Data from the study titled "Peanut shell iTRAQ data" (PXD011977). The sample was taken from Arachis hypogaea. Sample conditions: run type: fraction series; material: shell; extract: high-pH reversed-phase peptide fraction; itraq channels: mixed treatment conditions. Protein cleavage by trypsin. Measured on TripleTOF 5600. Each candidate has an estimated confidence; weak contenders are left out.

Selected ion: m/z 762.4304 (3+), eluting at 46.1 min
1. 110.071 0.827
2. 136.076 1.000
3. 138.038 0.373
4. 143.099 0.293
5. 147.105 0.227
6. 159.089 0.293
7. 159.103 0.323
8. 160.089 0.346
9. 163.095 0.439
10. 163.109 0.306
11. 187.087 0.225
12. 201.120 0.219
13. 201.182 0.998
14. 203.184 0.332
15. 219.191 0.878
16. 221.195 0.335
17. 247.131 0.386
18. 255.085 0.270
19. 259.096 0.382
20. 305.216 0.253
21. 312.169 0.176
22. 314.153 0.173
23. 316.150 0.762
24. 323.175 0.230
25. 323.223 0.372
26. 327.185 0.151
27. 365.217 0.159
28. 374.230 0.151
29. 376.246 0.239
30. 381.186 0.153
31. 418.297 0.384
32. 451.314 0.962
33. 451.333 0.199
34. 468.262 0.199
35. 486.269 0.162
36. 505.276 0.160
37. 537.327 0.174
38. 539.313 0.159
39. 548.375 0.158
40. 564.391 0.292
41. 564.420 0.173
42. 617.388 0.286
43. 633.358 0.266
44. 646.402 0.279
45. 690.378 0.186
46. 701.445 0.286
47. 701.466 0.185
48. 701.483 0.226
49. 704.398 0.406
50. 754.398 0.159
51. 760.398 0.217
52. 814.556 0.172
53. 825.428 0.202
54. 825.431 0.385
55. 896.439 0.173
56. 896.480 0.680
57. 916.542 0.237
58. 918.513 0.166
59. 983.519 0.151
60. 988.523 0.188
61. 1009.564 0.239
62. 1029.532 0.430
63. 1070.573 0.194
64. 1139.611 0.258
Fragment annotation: 451.314 [y1], 564.391 [y2], 701.466 [y3], 814.556 [y4], 539.313 [b2], 754.398 [b5], 825.431 [b6], 896.480 [b7], 1009.564 [b8], 110.071 [imm(H)], 136.076 [imm(Y)]
Sequence: (itraq8)-YAGTGAAIEYAVLHLK(itraq8)
Reliability: 0.90
Error: -15.2 ppm
Share of listed intensity explained: 25%
Backbone bonds with an ion: 9 of 15
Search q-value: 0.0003
Precursor neutral mass: 2284.269 Da